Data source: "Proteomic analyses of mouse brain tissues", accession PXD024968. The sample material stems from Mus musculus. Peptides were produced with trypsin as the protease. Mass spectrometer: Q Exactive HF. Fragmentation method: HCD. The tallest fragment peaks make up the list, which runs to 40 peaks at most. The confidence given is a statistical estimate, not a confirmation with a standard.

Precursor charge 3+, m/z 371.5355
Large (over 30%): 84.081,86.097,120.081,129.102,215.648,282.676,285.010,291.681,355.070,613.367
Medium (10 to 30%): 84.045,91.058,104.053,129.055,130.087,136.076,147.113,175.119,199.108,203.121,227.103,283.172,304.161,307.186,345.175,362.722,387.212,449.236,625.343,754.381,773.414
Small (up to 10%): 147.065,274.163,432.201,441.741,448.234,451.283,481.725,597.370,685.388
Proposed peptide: MVKEALHER (90%)
Modifications: none
Theoretical neutral mass: 1111.5808 Da
Error: +3.5 ppm
Source protein: Glycerol-3-phosphate dehydrogenase, mitochondrial (Gpd2, Q64521)
Neutral mass: 1111.585 Da
Order taken from the database: M1-V2, A5-H7
Peak identities: immonium K-NH3 = 84.081; immonium L/I = 86.097; y1 = 175.119; a2 = 203.121; immonium E-H2O = 84.045; y2 = 304.161; y6 = 754.381; immonium M = 104.053; y5 = 625.343; y7 2+ = 441.741